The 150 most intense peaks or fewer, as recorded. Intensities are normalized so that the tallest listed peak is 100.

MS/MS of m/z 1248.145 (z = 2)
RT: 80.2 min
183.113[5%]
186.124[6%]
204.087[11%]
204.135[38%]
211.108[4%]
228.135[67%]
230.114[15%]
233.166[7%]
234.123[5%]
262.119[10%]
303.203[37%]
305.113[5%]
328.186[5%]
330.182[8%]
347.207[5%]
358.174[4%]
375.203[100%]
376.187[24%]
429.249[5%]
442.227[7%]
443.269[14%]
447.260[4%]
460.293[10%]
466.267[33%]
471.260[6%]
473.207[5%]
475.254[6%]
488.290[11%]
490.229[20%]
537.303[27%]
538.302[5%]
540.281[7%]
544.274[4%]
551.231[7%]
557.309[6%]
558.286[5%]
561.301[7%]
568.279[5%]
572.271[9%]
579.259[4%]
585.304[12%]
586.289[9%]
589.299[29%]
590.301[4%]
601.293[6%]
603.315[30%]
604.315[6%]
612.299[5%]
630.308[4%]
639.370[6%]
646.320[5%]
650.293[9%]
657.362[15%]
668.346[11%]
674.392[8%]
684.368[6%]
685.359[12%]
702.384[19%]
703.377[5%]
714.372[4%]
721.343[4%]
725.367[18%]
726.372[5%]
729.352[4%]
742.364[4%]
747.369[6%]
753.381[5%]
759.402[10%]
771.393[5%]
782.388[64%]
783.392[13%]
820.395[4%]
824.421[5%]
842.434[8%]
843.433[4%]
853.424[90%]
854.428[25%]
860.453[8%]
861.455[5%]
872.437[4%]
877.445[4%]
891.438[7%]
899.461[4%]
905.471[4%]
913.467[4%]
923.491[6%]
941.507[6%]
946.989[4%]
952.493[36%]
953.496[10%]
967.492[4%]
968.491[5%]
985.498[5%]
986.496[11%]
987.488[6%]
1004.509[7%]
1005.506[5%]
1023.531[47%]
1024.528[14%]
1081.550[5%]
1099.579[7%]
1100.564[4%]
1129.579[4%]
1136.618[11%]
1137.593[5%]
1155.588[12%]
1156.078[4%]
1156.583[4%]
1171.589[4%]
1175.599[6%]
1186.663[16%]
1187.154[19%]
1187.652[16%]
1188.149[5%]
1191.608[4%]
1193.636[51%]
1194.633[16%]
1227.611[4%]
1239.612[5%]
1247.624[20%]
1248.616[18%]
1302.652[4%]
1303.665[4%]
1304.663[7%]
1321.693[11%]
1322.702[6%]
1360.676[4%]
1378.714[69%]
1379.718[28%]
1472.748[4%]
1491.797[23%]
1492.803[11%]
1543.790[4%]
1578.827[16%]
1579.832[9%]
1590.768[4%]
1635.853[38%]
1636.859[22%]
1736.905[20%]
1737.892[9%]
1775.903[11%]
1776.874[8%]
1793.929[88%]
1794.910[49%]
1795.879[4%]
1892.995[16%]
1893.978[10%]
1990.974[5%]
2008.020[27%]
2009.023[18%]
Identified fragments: 204.135 is y2+ | 303.203 is y3+ | 466.267 is y4+ | 537.303 is y5+ | 668.346 is y6+ | 725.367 is y7+ | 782.388 is y8+ | 853.424 is y9+ | 952.493 is y10+ | 1023.531 is y11+ | 1136.618 is y12+ | 1193.636 is y13+ | 1321.693 is y14+ | 1378.714 is y15+ | 1491.797 is y16+ | 1578.827 is y17+ | 1635.853 is y18+ | 1736.905 is y19+ | 1793.929 is y20+ | 1892.995 is y21+ | 2008.020 is y22+ | 1191.608 is y25++ | 228.135 is b2+ | 375.203 is b3+ | 488.290 is b4+ | 603.315 is b5+ | 702.384 is b6+ | 759.402 is b7+ | 860.453 is b8+ | 1004.509 is b10+ | 186.124 is y2-H2O+ | 1304.663 is y14-NH3+ | 1775.903 is y20-H2O+ | 211.108 is b2-NH3+ | 358.174 is b3-NH3+ | 471.260 is b4-NH3+ | 585.304 is b5-H2O+ | 586.289 is b5-NH3+ | 684.368 is b6-H2O+ | 685.359 is b6-NH3+ | 842.434 is b8-H2O+ | 899.461 is b9-H2O+ | 986.496 is b10-H2O+ | 1099.579 is b11-H2O+ | 1100.564 is b11-NH3+ | 347.207 is a3+ | 460.293 is a4+ | 674.392 is a6+ | 234.123 is int. NF-CO | 262.119 is int. NF | 328.186 is int. IDV | 376.187 is int. FID | 475.254 is int. FIDV | 490.229 is int. NFID | 538.302 is y5+ isotope | 604.315 is b5+ isotope | 726.372 is y7+ isotope | 783.392 is y8+ isotope | 843.433 is b8-H2O+ isotope | 854.428 is y9+ isotope | 861.455 is b8+ isotope | 953.496 is y10+ isotope | 1005.506 is b10+ isotope | 1024.528 is y11+ isotope | 1194.633 is y13+ isotope | 1322.702 is y14+ isotope | 1379.718 is y15+ isotope | 1492.803 is y16+ isotope | 1579.832 is y17+ isotope | 1636.859 is y18+ isotope | 2009.023 is y22+ isotope
Likeliest peptide: LNFIDVGTGSLGQGLAVAGGMAYVGK (confidence 0.90)
Mods: none; Cleavages seen: 24 of 25; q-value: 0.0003; Protein match: transketolase (PSYICH_LOCUS4261, A0A9P0CRY4); Protein positions: 115-140

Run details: The sample was taken from Psylliodes chrysocephalus. The sample: material: whole body, adult females (pool of 4). The peptides come from proteins digested with trypsin. Note that the data were acquired on Q Exactive with HCD fragmentation.